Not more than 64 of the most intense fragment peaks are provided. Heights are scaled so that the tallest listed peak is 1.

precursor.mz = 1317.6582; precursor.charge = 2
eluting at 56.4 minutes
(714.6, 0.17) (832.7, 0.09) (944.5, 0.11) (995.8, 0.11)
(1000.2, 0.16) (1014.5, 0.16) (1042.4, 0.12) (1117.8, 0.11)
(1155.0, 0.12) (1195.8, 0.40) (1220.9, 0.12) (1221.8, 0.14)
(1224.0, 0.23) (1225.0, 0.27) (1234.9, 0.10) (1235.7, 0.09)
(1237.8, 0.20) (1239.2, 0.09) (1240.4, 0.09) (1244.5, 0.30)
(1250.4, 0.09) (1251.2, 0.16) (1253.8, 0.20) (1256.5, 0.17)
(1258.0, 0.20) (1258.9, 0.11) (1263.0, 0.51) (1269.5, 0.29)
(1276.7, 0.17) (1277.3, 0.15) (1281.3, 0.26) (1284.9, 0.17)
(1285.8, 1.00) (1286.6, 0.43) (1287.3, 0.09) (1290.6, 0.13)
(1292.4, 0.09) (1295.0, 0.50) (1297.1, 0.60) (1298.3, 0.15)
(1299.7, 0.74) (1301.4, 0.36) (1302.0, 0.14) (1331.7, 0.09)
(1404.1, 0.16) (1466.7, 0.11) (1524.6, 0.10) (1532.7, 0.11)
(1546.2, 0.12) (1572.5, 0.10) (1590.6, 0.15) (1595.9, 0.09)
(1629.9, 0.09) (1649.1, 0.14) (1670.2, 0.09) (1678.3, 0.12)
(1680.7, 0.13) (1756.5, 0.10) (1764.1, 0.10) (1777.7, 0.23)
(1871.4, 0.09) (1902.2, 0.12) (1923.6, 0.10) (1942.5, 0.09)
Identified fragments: y19++ (1195.8), b10 (1240.4), b12 (1466.7)
Peptide candidates:
* M(ox)PC(pam)TEDYLSLILNRLC(cam)VLHEK	0.35

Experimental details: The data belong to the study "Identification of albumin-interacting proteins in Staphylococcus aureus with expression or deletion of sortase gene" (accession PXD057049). The sample is from Staphylococcus aureus. The sample: genotype: srtA deletion; treatment: albumin bait; extract: albumin pull-down. Digestion: trypsin. Spectra were recorded on LTQ Orbitrap Elite using CID fragmentation. Fragment tolerance: 0.5 m/z.